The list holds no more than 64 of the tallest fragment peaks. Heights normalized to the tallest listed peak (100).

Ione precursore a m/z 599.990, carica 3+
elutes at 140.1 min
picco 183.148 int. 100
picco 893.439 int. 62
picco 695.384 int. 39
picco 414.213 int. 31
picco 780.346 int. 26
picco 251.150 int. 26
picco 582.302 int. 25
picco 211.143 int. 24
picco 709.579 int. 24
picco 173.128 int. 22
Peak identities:
780.35: y6
893.44: y7
251.15: b2
414.21: b3
582.30: b5
695.38: b6
183.15: IP-28 internal
211.14: IP internal
Plausible peptides:
1. HLYPAIPILDEQNFK - high, 90%
Formula: C85H128N20O23
Calculated monoisotopic mass: 1796.9461 Da
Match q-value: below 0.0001
Taxon: Saccharomyces cerevisiae
Residues the ladder does not order: H1-L2, P4-A5, P7-I8, D10-K15

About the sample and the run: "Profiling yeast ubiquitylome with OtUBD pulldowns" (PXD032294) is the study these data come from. organism=Saccharomyces cerevisiae. Recorded for this sample: material: whole cell lysate, affinity pulldown eluate; medium: YPD; time: mid-exponential phase. Cleavage enzyme: trypsin. The mass spectrometer was Q Exactive.